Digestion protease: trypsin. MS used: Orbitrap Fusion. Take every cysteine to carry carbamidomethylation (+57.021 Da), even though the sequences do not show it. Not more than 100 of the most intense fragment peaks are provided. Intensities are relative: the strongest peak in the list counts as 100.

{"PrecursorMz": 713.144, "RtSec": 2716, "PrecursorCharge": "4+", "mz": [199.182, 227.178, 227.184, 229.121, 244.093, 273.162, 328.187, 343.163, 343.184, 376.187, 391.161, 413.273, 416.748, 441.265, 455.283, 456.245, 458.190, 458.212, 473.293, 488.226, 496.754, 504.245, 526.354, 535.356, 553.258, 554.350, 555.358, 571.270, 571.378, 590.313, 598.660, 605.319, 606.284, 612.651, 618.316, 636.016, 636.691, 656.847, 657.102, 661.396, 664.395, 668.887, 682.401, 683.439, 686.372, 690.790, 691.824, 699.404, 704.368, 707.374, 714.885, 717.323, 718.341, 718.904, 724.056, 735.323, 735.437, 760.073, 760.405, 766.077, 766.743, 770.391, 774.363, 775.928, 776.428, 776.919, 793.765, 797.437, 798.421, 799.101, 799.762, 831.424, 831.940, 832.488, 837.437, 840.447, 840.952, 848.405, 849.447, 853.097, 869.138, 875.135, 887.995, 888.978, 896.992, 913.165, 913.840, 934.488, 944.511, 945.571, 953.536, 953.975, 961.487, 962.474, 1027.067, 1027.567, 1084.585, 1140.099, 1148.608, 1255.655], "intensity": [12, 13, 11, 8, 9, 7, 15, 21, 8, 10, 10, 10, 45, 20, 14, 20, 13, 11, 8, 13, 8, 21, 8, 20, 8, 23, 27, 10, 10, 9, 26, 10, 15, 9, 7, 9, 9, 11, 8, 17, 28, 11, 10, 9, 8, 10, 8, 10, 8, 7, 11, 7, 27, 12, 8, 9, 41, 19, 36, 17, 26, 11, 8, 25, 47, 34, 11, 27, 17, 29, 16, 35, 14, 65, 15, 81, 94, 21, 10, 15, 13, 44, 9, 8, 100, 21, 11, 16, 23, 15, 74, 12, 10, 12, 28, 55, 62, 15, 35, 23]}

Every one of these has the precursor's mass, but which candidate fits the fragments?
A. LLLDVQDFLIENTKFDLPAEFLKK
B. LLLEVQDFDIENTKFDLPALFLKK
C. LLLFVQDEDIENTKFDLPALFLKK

A, i.e. LLLDVQDFLIENTKFDLPAEFLKK.

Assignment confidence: secure
Annotation: a2 at 199.18; b2 at 227.18; QD internal at 244.09; LDV internal at 328.19; DFL internal at 376.19; QDF internal at 391.16; y7^2 at 416.75; b4 at 455.28; LDVQ internal at 456.25; y8^2 at 473.29; QDFL internal at 504.25; a5 at 526.35; y4 at 535.36; b5 at 554.35; y16^3 at 636.02; y5 at 664.40; b6 at 682.40; y12^2 at 718.90; y6 at 735.44; y19^3 at 766.08; y13^2 at 775.93; b7 at 797.44; y20^3 at 799.10; y14-NH3^2 at 831.94; y7 at 832.49; y21^3 at 837.44; y14^2 at 840.45; y14^2 M+1 at 840.95; y22^3 at 875.14; y15-H2O^2 at 888.00; y15^2 at 896.99; b8 at 944.51; y8 at 945.57; y16^2 at 953.54; y17^2 at 1027.07; y17^2 M+1 at 1027.57; y18^2 at 1084.59; y19-NH3^2 at 1140.10; y19^2 at 1148.61; y21^2 at 1255.66